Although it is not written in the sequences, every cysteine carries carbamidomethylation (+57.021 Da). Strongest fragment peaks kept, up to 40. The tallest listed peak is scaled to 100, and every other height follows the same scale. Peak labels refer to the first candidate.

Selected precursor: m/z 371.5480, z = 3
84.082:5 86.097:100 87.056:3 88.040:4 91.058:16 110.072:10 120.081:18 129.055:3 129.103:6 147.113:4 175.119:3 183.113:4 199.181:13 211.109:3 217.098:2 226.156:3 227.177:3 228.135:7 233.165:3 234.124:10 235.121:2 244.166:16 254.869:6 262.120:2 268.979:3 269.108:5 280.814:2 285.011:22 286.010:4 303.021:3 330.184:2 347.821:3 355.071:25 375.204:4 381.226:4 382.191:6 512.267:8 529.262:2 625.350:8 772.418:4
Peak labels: 84.082 [Imm-K-NH3] | 86.097 [Imm-L/I] | 87.056 [Imm-N] | 110.072 [Imm-H] | 120.081 [Imm-F] | 129.103 [y1-H2O+] | 147.113 [y1+] | 199.181 [a2+] | 226.156 [y2-H2O+] | 227.177 [b2+] | 228.135 [internal LN] | 234.124 [internal NF-CO] | 235.121 [internal HP] | 244.166 [y2+] | 262.120 [internal NF] | 269.108 [internal MH] | 375.204 [internal LNF] | 381.226 [y3+] | 382.191 [internal LMH] | 512.267 [y4+] | 529.262 [internal FLMH] | 625.350 [y5+] | 772.418 [y6+]
Possible identities:
- ILNFLMHPK - 99%
PTMs: none
Calculated mass: 1111.6212 Da
Error: +0.9 ppm
Intensity explained: 69%
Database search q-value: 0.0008
Observed mass: 1111.622 Da
Order taken from the database: none

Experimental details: The sample under study is from Homo sapiens. Recorded for this sample: time: 3 h; method: label-free. Digestion of the proteins employed trypsin. Precursor fragmentation: HCD.